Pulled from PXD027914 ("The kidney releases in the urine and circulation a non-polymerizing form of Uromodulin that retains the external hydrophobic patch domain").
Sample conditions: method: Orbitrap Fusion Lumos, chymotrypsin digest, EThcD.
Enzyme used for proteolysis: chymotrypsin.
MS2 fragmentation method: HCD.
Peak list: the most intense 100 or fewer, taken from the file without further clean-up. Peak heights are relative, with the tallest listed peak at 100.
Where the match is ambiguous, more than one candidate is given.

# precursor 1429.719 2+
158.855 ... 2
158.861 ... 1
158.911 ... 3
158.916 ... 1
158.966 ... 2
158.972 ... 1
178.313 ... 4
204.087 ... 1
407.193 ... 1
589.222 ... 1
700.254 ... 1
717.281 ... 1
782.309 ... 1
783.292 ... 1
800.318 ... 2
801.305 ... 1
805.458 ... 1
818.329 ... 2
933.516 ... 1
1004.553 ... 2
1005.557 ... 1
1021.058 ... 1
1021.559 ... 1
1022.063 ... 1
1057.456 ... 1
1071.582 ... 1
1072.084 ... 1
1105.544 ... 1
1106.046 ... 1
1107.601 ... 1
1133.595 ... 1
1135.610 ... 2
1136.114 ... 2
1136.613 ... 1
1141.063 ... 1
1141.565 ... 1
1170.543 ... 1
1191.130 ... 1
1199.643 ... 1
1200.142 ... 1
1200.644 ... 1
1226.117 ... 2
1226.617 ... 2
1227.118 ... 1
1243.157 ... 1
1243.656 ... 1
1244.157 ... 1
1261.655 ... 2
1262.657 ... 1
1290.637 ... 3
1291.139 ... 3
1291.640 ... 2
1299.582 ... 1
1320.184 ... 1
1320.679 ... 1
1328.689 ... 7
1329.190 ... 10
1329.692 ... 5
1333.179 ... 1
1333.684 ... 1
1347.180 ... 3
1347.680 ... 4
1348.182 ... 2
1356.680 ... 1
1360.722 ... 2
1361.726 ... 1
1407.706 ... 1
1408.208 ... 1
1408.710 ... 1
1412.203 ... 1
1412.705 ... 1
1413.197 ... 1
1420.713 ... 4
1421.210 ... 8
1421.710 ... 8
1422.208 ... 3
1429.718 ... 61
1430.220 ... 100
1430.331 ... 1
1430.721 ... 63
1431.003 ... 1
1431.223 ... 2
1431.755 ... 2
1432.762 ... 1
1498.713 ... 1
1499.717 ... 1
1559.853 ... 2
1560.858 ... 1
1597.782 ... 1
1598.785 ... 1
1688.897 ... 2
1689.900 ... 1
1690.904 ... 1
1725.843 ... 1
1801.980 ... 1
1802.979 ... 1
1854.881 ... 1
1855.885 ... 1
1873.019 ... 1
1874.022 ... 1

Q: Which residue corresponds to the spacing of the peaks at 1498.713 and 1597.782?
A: The difference is 99.069, which corresponds to valine (V), residue mass 99.068.

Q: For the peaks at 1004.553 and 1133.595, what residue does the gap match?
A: For a gap of 129.042, the match is glutamate (E), with residue mass 129.043.

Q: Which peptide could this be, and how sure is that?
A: SDGNSQGATPAAIEKAVQEAQRAGIEIF
Probability: 0.99
Also possible: n/a

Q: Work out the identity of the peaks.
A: precursor++ iso1 at 1430.220; precursor++ iso2 at 1430.721; precursor++ at 1429.718; y26++ iso1 at 1329.190; precursor-NH3++ at 1421.210; precursor-NH3++ iso1 at 1421.710; y26++ at 1328.689; y26++ iso2 at 1329.692; b27++ iso1 at 1347.680; precursor-H2O++ at 1420.713; b26++ iso1 at 1291.139; b26++ at 1290.637; b27++ at 1347.180; precursor-NH3++ iso2 at 1422.208; b27++ iso2 at 1348.182; y13 at 1431.755; precursor++ iso3 at 1431.223; y11 at 1261.655; y12 at 1360.722; b25++ iso1 at 1226.617; b26++ iso2 at 1291.640; y15 at 1688.897; b9 at 818.329; b25++ at 1226.117; y9 at 1004.553; y14 at 1559.853; b9-H2O at 800.318; y22++ at 1135.610; y22++ iso1 at 1136.114; y13 iso1 at 1432.762; y15 iso1 at 1689.900; y24++ iso1 at 1243.656; b9-NH3 at 801.305; y11 iso1 at 1262.657; y20++ iso1 at 1072.084; b17 at 1597.782; y10 at 1133.595; y20++ at 1071.582; y19++ at 1021.058; y19++ iso1 at 1021.559; y14 iso1 at 1560.858; b23++ iso1 at 1141.565; y16 at 1801.980; b17 iso1 at 1598.785; b22++ at 1105.544; y26-NH3++ iso1 at 1320.679; b16 at 1498.713; y24++ at 1243.157; y12 iso1 at 1361.726; y9 iso1 at 1005.557; y17 iso1 at 1874.022; b22++ iso1 at 1106.046; y16 iso1 at 1802.979; y7 at 805.458; b16 iso1 at 1499.717; b23++ at 1141.063; y17 at 1873.019; b12 at 1057.456; y8 at 933.516; y23++ iso1 at 1200.142; y22++ iso2 at 1136.613; b8 at 717.281; y26-NH3++ at 1320.184; b8-NH3 at 700.254; b25++ iso2 at 1227.118; b13 at 1170.543; y24++ iso2 at 1244.157; b18 at 1725.843; b19 iso1 at 1855.885; b19 at 1854.881; y15 iso2 at 1690.904; y19++ iso2 at 1022.063; b14 at 1299.582; y23++ at 1199.643; y23++ iso2 at 1200.644; y23-NH3++ at 1191.130; b6 at 589.222

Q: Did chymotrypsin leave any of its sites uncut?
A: Zero.